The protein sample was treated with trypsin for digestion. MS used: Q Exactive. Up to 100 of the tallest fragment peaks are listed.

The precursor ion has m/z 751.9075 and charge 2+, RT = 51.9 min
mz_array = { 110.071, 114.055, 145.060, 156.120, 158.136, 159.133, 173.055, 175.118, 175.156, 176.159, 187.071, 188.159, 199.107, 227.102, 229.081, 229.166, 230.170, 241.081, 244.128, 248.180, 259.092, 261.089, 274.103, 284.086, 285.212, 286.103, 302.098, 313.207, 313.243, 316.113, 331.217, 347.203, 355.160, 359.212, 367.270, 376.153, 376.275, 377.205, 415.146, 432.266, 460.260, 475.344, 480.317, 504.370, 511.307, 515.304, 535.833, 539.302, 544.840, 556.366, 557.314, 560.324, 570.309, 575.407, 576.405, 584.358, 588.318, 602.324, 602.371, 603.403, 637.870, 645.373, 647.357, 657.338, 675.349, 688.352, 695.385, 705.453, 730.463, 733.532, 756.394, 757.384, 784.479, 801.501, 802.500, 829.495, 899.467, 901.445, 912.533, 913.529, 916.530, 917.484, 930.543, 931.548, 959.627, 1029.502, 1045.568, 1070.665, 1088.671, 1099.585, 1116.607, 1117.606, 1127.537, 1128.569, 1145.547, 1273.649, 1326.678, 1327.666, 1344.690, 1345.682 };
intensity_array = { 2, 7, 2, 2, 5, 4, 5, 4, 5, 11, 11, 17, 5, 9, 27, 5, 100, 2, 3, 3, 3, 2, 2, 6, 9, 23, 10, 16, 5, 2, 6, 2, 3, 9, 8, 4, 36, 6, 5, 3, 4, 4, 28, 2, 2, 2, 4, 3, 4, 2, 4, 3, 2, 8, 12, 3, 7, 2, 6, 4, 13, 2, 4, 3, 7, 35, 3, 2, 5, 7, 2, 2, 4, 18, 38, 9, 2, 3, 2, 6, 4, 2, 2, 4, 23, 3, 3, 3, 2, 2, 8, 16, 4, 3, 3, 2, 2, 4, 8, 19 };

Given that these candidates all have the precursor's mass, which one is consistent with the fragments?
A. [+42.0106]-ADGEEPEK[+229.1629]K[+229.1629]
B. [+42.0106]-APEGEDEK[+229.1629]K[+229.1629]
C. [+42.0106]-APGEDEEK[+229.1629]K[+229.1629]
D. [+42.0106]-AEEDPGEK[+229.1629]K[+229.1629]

Final answer: A, [+42.0106]-ADGEEPEK[+229.1629]K[+229.1629]. Matches among the b and y ions: 13 for A, 5 for B, 5 for C and 5 for D.

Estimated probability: 0.99
Peak labels:
114.055	b1
229.081	b2
230.170	tag ion
284.086	internal DGE-H2O
286.103	b3
302.098	internal DGE
316.113	internal GEE
376.275	y1
415.146	b4
480.317	y4(2+)
535.833	y5-H2O(2+)
544.840	y5(2+)
584.358	internal PEK[+229.1629]
637.870	y7(2+)
695.385	y8(2+)
733.532	y2
959.627	y4
1070.665	y5-H2O
1088.671	y5
1127.537	b8